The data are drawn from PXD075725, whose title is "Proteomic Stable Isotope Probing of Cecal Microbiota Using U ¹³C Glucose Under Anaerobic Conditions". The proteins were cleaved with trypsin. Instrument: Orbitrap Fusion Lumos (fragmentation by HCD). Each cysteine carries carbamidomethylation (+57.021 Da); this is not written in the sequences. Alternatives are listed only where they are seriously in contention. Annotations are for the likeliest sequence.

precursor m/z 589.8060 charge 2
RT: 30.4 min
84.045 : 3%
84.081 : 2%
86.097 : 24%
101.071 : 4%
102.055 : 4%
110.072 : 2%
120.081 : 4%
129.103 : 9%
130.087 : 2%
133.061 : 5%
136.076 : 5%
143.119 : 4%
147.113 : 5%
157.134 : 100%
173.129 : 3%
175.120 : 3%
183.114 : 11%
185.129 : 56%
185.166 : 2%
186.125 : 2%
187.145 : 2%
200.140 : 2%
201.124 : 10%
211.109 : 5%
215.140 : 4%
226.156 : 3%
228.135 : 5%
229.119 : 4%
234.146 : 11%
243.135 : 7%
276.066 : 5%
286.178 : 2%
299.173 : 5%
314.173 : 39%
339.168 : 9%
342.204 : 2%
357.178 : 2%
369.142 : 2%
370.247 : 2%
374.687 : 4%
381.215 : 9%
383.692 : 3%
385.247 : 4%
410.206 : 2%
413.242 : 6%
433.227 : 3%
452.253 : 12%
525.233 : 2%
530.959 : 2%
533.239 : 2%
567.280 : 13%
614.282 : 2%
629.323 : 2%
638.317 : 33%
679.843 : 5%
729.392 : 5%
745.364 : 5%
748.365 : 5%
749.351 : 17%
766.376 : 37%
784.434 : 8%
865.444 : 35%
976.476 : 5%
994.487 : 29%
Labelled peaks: y1 (147.113), y2 (234.146), y3 (381.215), y4 (452.253), y5 (567.280), y6 (638.317), y7 (766.376), y7++ (383.692), y8 (865.444), y8++ (433.227), y9 (994.487), b2 (185.129), b3 (314.173), b4 (413.242), y1-H2O (129.103), y1-NH3 (130.087), y7-H2O (748.365), y7-NH3 (749.351), y7-H2O++ (374.687), y9-H2O (976.476), a2 (157.134), a3 (286.178), a4 (385.247), internal-VQ-CO (200.140), internal-EV-CO (201.124), internal-EV-H2O (211.109), internal-LE-CO (215.140), internal-VQ (228.135), internal-EV (229.119), internal-LE (243.135), internal-VQA (299.173), internal-EVQ-H2O (339.168), internal-LEV (342.204), internal-EVQ (357.178), imm. E-H2O (84.045), imm. K-NH3 (84.081), imm. L/I (86.097), imm. Q (101.071), imm. E (102.055), imm. F (120.081)
Putative peptide: ALEVQADAFSK
Confidence: secure
Elemental formula: C52H83N13O18
Calculated monoisotopic mass: 1177.5979 Da
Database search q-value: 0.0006
Measured neutral mass: 1177.597 Da
Residues whose order the peaks leave open: A1-L2